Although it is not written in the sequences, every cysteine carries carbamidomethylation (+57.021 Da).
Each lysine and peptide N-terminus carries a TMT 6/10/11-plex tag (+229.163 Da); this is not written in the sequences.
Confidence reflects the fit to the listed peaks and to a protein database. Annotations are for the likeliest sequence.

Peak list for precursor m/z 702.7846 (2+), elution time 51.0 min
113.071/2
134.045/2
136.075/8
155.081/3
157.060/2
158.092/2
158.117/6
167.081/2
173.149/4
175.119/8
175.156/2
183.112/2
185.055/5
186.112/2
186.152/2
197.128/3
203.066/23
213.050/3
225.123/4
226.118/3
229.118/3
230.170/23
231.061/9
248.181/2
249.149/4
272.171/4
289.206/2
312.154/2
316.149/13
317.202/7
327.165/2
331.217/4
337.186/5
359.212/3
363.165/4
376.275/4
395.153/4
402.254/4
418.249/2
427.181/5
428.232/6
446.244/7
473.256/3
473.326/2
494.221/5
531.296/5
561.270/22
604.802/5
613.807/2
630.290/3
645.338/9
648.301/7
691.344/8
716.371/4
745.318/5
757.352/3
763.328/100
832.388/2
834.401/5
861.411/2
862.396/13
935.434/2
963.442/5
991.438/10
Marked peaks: [(134.045, "y1"), (203.066, "y2-H3PO4"), (229.118, "int. VE"), (230.170, "tag ion"), (289.206, "a1"), (316.149, "y3-H3PO4"), (317.202, "b1"), (418.249, "a2"), (428.232, "b2-H2O"), (446.244, "b2"), (561.270, "b3"), (630.290, "b4-H2O"), (648.301, "b4"), (745.318, "b5-H2O"), (763.328, "b5"), (834.401, "a6"), (862.396, "b6"), (963.442, "a7"), (991.438, "b7")]
Hits:
  SEDSDVELS[Phospho]D	confident
Formula: C50[13C]4H87N11[15N]O29P
Calculated monoisotopic mass: 1403.5544 Da
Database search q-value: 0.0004
Species: Homo sapiens
Order taken from the database: L8-S9

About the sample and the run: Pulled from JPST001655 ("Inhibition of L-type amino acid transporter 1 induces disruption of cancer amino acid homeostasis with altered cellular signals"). The sample under study is from Homo sapiens. Experimental condition: material: biliary tract cancer cells; strain: KKU-100; time: 15 min; extract: Fe(III)-IMAC phosphopeptide enrichment. Protein digestion was performed with trypsin. Spectra from Q Exactive.